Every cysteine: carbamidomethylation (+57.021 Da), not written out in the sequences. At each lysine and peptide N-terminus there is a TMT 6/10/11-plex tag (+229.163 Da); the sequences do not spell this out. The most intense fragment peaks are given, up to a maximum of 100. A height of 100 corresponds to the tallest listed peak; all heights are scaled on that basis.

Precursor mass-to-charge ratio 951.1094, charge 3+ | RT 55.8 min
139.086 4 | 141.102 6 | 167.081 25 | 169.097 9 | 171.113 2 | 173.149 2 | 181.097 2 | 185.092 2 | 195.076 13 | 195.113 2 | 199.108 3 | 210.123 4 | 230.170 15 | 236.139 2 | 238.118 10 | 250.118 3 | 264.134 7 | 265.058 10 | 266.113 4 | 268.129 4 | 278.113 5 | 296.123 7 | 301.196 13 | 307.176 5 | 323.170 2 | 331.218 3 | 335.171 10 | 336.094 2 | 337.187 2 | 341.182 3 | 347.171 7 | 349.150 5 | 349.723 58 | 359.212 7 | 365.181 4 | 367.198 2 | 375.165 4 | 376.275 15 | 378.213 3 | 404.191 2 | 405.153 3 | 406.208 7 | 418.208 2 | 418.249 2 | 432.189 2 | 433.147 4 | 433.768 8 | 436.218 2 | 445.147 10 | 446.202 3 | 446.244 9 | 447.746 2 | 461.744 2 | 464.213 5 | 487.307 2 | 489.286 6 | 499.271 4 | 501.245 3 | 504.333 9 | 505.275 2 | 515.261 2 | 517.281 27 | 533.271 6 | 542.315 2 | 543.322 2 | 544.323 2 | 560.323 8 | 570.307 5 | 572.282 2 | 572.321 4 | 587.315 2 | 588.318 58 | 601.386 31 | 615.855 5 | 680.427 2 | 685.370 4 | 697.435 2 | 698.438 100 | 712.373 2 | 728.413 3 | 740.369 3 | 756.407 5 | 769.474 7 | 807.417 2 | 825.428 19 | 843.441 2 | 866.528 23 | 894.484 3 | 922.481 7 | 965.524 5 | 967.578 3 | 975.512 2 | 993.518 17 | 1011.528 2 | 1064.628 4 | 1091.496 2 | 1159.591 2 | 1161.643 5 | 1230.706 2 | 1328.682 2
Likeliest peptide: ESAAPAS(ph)PAPS(ph)PAPS(ph)PTPAPPQK, 85%
Formula: C111[13C]8H192N27[15N]2O45P3 | Calculated mass: 2850.3049 Da | Matched intensity: 70% | Source protein: MAP7 domain-containing protein 1 (MAP7D1, Q3KQU3) | Taxon: Homo sapiens | Measured neutral mass: 2850.306 Da | Order taken from the database: S7-A9, P10-A13, P14-S15
Annotated peaks: 141.102 [internal AP-CO]; 169.097 [internal AP]; 171.113 [internal PT-CO]; 181.097 [internal PT-H2O]; 195.113 [internal PP]; 199.108 [internal PT]; 230.170 [cleaved tag]; 265.058 [internal S(ph)P]; 301.196 [y3²⁺]; 323.170 [internal PPQ]; 331.218 [a1]; 336.094 [internal PAS(ph)]; 349.723 [y4²⁺]; 359.212 [b1]; 367.198 [internal PTPA]; 376.275 [y1]; 418.249 [a2]; 433.147 [internal PAS(ph)P]; 433.768 [y6²⁺]; 446.244 [b2]; 487.307 [y2-NH3]; 489.286 [a3]; 499.271 [b3-H2O]; 504.333 [y2]; 517.281 [b3]; 560.323 [a4]; 570.307 [b4-H2O]; 588.318 [b4]; 601.386 [y3]; 615.855 [y10-H3PO4²⁺]; 680.427 [y4-H2O]; 685.370 [b5]; 698.438 [y4]; 728.413 [a6]; 740.369 [y12-NH3²⁺]; 756.407 [b6]; 769.474 [y5]; 825.428 [b7-H3PO4]; 866.528 [y6]; 922.481 [b8-H3PO4]; 967.578 [y7]; 993.518 [b9-H3PO4]; 1064.628 [y8]; 1091.496 [b9]; 1230.706 [y10-H3PO4]; 1328.682 [y10]

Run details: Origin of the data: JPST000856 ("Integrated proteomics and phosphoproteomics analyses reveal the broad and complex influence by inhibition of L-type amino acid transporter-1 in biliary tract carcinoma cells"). Organism of origin: Homo sapiens. Conditions of this sample: strain: HuCCT1; material: biliary tract cancer cells; extract: IMAC phosphopeptide enrichment. The peptides come from proteins digested with trypsin. The data come from Q Exactive.